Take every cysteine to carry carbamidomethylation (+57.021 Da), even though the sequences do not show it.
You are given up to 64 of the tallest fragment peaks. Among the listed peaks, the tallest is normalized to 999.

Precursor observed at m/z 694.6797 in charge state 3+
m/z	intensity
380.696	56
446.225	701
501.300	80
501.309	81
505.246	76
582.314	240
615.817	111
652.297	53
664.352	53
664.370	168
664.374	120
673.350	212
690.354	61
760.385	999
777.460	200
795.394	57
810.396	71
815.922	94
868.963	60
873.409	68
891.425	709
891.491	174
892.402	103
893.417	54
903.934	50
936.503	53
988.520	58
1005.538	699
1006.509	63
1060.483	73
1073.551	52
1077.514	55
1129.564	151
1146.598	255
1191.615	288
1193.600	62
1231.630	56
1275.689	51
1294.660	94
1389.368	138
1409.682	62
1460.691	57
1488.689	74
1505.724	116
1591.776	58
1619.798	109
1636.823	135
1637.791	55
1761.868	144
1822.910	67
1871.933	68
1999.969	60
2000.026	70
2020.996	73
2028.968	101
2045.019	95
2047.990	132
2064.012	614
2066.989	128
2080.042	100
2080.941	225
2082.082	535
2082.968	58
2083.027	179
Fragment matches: y7 2+ 380.696, y4 446.225, b5 501.300, b6 664.370, y6 673.350, y7 760.385, b7 777.460, b14-NH3 2+ 810.396, y8-H2O 873.409, y8 891.425, b8 891.491, b9-NH3 988.520, b9 1005.538, y9-NH3 1060.483, y9 1077.514, b10 1191.615, b12 1409.682, b13-H2O 1505.724, b14-NH3 1619.798, b14 1636.823
Leading candidate: KATSIYLNNWMSNIPDSK
Certainty: 99%
Mods: none
Mass error: -3.8 ppm
Share of listed intensity explained: 50%
Backbone bonds with an ion: 9 of 17
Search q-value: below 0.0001
Order taken from the database: K1-I5, N13-I14, P15-K18

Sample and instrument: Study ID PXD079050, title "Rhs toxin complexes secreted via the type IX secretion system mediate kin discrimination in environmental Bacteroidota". The sample analysed here came from Chryseobacterium nematophagum. Recorded for this sample: material: culture supernatant (secreted proteins); time: overnight culture; extract: TCA precipitation. Proteolytic enzyme: trypsin. Data were collected on timsTOF HT.